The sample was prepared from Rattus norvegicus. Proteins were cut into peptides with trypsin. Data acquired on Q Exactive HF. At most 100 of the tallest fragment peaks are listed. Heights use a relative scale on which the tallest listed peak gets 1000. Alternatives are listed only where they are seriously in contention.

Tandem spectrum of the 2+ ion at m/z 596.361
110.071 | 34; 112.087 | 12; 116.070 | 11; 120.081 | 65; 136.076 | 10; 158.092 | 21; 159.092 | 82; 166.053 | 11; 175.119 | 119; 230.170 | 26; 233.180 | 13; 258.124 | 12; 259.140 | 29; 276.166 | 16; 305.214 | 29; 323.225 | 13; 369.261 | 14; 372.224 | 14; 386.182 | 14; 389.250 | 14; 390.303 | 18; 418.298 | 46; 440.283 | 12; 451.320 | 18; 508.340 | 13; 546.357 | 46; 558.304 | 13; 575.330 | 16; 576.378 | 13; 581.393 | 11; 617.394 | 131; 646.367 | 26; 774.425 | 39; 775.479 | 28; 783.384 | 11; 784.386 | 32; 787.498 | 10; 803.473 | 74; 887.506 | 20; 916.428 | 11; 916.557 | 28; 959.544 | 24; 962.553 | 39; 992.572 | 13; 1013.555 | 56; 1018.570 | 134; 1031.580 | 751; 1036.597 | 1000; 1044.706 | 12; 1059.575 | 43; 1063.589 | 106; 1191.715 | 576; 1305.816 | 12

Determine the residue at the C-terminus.
R, that is, arginine.

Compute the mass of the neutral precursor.
The calculation (m/z − 1.00728) × 2 returns 1190.707 Da.

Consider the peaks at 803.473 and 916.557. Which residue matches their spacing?
Taking the difference yields 113.084, in agreement with leucine or isoleucine (L/I), residue mass 113.084.

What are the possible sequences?
[+304.2071]-LQAWLTR
Probability: 99%
Not ruled out: none in contention

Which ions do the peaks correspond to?
p (1191.72), b3 (617.39), y1 (175.12), W immonium (159.09), b4 (803.47), b1 (418.30), b2 (546.36), y6 (774.43), cleaved tag (305.21), y2-17 (259.14), a4 (775.48), b5 (916.56), y5 (646.37), y1-17 (158.09), a1 (390.30), y2 (276.17), y4 (575.33), y3-17 (372.22), y3 (389.25), y4-17 (558.30), R-17 immonium (112.09)

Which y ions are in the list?
y1, y2, y3, y4, y5 and y6.

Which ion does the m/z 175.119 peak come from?
At m/z 175.119 the ion is y1, which denotes the last residue (R), charge 1+.

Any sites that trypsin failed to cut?
No site was missed.

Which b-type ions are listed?
b1, b2, b3, b4 and b5.